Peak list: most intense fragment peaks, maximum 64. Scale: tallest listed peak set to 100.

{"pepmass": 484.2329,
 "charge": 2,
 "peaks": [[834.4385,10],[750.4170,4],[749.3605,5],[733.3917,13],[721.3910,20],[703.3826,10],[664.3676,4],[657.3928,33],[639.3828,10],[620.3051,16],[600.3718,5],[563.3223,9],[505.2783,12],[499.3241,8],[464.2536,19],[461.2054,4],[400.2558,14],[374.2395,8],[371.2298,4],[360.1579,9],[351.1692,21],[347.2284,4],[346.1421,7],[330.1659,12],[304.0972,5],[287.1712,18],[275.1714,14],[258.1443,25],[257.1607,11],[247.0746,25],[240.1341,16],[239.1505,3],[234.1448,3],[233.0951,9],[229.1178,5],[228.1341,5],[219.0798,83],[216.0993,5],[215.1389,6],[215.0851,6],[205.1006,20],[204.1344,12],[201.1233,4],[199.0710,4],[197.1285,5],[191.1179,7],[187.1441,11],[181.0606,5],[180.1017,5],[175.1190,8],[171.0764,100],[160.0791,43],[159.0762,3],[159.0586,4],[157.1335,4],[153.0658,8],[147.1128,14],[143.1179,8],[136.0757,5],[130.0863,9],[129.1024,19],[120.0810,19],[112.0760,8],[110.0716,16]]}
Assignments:
- y1 +K, 147.1128
- y2 +G, 204.1344
- y3 +M(+15.99), 351.1692
- y4 +L, 464.2536
- y5 +V, 563.3223
- y6 +T, 664.3676
- y7 +G, 721.3910
- b2 +DM, 247.0746
- b3 +G, 304.0972
- y1-H2O, 129.1024
- y1-NH3, 130.0863
- y3-CH4SO, 287.1712
- y4-CH4SO, 400.2558
- y5-CH4SO, 499.3241
- y6-CH4SO, 600.3718
- y7-CH4SO, 657.3928
- y7-H2O, 703.3826
- a2, 219.0798
- internal GTV-H2O, 240.1341
- internal GTV, 258.1443
- internal GTVL, 371.2298
Best hit: DMGTVLM(+15.99)GK
Confidence in the match: 99%
Modifications: oxidation on M7; Calculated mass: 966.4514 Da; Matched intensity: 44%; Bonds covered: 7 of 8; Measured neutral mass: 966.451 Da

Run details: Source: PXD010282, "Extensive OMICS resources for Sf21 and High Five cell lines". The study's record names Spodoptera frugiperda and Trichoplusia ni. Conditions of this sample: strain: Sf21; material: cells; extract: tryptic peptides, high pH reversed-phase prefractionated; method: MaxQuant Andromeda peak list, HCD FTMS. The digest was prepared with trypsin. Note that fragments of known charge are reported as if singly charged.